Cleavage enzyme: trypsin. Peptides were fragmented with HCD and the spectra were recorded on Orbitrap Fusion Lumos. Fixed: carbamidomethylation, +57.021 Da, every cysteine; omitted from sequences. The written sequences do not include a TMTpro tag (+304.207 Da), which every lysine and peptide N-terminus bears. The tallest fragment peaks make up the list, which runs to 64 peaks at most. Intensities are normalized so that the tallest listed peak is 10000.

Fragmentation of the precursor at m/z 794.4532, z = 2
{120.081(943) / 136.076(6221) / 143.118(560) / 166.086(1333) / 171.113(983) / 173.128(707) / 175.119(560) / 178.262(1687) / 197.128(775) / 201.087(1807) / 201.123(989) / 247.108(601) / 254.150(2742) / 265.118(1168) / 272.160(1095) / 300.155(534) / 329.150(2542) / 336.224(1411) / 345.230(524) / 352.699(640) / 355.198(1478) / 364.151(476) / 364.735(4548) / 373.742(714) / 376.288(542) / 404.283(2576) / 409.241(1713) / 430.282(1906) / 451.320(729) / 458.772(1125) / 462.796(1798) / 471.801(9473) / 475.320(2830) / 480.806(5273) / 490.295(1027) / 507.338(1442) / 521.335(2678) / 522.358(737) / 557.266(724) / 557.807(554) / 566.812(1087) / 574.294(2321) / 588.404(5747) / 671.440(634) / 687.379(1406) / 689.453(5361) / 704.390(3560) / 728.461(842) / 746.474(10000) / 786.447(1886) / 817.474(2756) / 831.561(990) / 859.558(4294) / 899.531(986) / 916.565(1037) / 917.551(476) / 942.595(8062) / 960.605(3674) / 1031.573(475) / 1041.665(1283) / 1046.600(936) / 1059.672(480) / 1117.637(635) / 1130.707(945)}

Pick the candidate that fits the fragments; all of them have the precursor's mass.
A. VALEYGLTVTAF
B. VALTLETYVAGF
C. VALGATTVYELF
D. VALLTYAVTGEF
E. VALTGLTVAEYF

E, sequence VALTGLTVAEYF. The counts of b and y ions that match are 4 for A, 5 for B, 4 for C, 4 for D and 11 for E.

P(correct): 99%
Annotation:
- 166.086: y(1)
- 329.150: y(2)
- 404.283: b(1)
- 475.320: b(2)
- 588.404: b(3)
- 689.453: b(4)
- 746.474: b(5)
- 859.558: b(6)
- 960.605: b(7)
- 1059.672: b(8)
- 1130.707: b(9)
- 671.440: b(4)-H2O
- 728.461: b(5)-H2O
- 942.595: b(7)-H2O
- 1041.665: b(8)-H2O
- 376.288: a(1)
- 831.561: a(6)
- 143.118: int GL-CO
- 171.113: int GL
- 173.128: int TV-CO
- 201.087: int AE
- 201.123: int TV
- 254.150: int LTG-H2O
- 272.160: int LTG
- 300.155: int VAE
- 364.151: int AEY
- 120.081: imm F
- 136.076: imm Y